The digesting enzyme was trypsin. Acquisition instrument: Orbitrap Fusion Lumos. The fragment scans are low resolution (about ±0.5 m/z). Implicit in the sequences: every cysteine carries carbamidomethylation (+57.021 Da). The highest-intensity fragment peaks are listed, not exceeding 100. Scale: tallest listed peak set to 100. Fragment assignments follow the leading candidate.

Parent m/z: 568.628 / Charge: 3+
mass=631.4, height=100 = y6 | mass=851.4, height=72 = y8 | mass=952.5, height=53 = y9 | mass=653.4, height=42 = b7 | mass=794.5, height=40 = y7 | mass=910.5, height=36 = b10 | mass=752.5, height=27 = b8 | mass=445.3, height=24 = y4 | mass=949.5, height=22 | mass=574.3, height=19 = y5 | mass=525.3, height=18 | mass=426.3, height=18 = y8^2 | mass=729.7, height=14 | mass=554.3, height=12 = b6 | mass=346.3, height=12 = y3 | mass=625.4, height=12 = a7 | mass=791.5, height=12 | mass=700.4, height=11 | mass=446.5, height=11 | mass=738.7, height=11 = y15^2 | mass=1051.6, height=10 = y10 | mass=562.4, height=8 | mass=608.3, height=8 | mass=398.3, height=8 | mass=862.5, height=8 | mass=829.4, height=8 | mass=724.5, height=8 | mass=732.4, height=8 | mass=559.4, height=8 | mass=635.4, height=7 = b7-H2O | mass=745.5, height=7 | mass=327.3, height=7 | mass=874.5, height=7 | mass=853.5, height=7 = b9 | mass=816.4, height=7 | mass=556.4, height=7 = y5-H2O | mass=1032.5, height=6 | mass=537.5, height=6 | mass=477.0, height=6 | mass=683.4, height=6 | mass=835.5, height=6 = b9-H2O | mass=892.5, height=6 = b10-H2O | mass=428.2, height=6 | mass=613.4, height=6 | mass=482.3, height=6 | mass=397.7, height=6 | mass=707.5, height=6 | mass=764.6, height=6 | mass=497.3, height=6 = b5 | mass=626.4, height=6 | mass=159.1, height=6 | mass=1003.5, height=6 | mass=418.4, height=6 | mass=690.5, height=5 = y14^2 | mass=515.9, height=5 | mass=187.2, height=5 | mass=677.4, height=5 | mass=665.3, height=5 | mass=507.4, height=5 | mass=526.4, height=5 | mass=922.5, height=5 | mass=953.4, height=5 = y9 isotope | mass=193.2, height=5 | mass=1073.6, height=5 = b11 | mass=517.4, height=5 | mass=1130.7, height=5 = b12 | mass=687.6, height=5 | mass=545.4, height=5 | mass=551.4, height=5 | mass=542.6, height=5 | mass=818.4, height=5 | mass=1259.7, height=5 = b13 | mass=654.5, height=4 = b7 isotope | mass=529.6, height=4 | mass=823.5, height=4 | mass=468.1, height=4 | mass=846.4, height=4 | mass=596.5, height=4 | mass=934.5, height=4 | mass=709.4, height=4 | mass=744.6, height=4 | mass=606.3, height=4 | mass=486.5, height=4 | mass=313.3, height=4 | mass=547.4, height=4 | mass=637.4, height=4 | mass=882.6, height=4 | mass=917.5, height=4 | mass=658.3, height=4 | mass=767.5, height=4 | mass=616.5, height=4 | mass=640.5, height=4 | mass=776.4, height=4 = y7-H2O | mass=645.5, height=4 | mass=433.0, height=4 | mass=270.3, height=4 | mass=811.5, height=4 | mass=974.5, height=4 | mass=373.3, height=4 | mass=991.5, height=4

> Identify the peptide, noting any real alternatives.
KVPGDGVVTGYGEVNGR
Estimated probability: 99%

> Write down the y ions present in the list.
y3, y4, y5, y6, y7, y8, y9, y10, y14 and y15.